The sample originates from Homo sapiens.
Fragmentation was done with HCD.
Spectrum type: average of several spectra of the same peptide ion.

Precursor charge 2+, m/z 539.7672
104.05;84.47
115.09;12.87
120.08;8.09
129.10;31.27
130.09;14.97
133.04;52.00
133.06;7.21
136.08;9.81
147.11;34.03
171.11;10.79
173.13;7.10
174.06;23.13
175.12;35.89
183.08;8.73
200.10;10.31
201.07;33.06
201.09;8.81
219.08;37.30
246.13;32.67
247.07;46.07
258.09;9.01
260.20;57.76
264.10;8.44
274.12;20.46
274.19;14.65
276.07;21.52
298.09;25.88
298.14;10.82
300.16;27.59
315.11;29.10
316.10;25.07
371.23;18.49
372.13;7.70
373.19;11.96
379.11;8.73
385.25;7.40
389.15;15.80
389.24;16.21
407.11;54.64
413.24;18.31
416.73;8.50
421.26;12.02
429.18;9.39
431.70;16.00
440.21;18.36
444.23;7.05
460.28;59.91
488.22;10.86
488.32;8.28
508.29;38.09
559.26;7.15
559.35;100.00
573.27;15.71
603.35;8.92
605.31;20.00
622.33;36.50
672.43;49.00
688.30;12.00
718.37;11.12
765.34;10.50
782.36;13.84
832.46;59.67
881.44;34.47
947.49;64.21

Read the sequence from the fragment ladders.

The precursor at m/z 539.7672 with charge 2+ has a neutral mass of 1077.520 Da.

y series | from C-terminus | start H2O + H+ (19.018):
y1 147.11: +128.09 = K
y2 260.20: +113.09 = L/I
y3 389.24: +129.04 = E
y4 460.28: +71.04 = A
y5 559.35: +99.07 = V
y6 672.43: +113.08 = L/I
y? 832.46: +160.03 = a gap that fits C + G (order open)
y? 947.49: +115.03 = D
Last y ion to MH+: 131.04 = M

The b series is read from the N-terminus and starts from a proton (1.007):
b2 247.07: +246.06 = a gap that fits D + M (order open)
b? 407.11: +160.04 = a gap that fits C + G (order open)

Sequence with mass gaps: MD[160.04]LVAELK. L is written for L/I.

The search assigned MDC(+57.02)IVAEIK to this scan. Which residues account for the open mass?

The gap of 160.04 is C(+57.02), calculated 160.031.
Whole peptide: calculated 1077.520 Da, measured 1077.520.

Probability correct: 0.99
Interpreted peaks: 104.05 = M immonium, 129.10 = y1-H2O, 130.09 = y1-NH3, 133.04 = C(cam) immonium, 147.11 = y1, 171.11 = int VA, 183.08 = int AE-H2O, 201.09 = int AE, 219.08 = a2, 246.13 = int C(+57.02)I-CO, 247.07 = b2, 260.20 = y2, 274.12 = int C(+57.02)I, 276.07 = int DC(+57.02), 300.16 = int VAE, 371.23 = y3-H2O, 373.19 = int C(+57.02)IV, 379.11 = a3, 389.15 = int DC(+57.02)I, 389.24 = y3, 407.11 = b3, 413.24 = int IVAE, 416.73 = y7^2, 444.23 = int C(+57.02)IVA, 460.28 = y4, 488.22 = int DC(+57.02)IV, 559.35 = y5, 672.43 = y6, 832.46 = y7, 947.49 = y8